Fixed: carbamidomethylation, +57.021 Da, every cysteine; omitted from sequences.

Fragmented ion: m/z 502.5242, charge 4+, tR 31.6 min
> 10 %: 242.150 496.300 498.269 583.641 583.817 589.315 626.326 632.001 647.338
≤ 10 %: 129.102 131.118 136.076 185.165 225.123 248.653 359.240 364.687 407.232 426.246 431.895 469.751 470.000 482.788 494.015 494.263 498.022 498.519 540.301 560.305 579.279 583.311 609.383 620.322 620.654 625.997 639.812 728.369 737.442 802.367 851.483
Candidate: LQSNREISDINQIHLAR
Confidence: 99%
Modifications: none
Elemental formula: C84H143N29O28
Mass error: +1.0 ppm
Share of listed intensity explained: 66%
Residues whose order the peaks leave open: N4-E6, L15-R17
Ion assignments:
359.240	y3
496.300	y4
248.653	y4 2+
609.383	y5
737.442	y6
851.483	y7
426.246	y7 2+
482.788	y8 2+
540.301	y9 2+
583.817	y10 2+
560.305	y14 3+
589.315	y15 3+
632.001	y16 3+
242.150	b2
728.369	b6
364.687	b6 2+
225.123	b2-NH3
498.022	prec-H2O 4+
498.269	prec-NH3 4+
498.519	prec-NH3 4+ M+1

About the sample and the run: Conditions of this sample: run type: standard. Fragmentation type: HCD. No biological sample was used; the peptides were synthesised.